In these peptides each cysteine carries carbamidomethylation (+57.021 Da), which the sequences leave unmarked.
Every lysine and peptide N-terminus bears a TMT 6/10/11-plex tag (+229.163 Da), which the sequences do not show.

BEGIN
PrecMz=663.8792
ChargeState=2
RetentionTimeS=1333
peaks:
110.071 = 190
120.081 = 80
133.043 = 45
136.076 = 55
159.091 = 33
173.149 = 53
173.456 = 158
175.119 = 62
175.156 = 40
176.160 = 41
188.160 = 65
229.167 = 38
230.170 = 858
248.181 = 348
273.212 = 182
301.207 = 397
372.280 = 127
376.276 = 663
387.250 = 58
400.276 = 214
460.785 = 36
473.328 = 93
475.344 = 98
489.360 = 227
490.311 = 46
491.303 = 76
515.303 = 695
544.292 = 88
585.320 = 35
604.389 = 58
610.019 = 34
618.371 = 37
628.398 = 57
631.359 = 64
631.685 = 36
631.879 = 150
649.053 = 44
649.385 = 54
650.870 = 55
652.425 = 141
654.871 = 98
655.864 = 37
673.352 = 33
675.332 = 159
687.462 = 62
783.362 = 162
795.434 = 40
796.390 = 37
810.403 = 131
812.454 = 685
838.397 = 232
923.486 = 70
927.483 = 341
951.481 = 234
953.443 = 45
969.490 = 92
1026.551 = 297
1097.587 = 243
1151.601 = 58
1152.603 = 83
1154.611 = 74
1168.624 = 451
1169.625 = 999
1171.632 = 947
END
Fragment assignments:
- imm(C(cam)), 133.043
- imm(Y), 136.076
- intact tag, 230.170
- a1, 273.212
- b1, 301.207
- a2, 372.280
- y1, 376.276
- b2, 400.276
- y2, 489.360
- b3, 515.303
- y3, 652.425
- precursor-H2O^2+, 654.871
- b4, 675.332
- y4-NH3, 795.434
- a5, 810.403
- y4, 812.454
- b5, 838.397
- a6, 923.486
- y5, 927.483
- b6, 951.481
- y6, 1026.551
Hits:
1. AVDCYLK [99%]
PTMs: only the fixed ones | Elemental formula: C54[13C]8H101N11[15N]2O16S | Calculated mass: 1325.7419 Da | Intensity explained: 51% | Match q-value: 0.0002 | Taxon: Homo sapiens | Neutral mass: 1325.744 Da | Residues the ladder does not order: none

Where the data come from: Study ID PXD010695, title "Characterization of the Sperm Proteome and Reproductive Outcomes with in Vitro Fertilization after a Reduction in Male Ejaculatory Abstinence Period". The biological material was derived from Homo sapiens. Conditions of this sample: material: sperm from semen; clinical group: normal. Digestion: trypsin. Data were collected with HCD fragmentation on Orbitrap Fusion.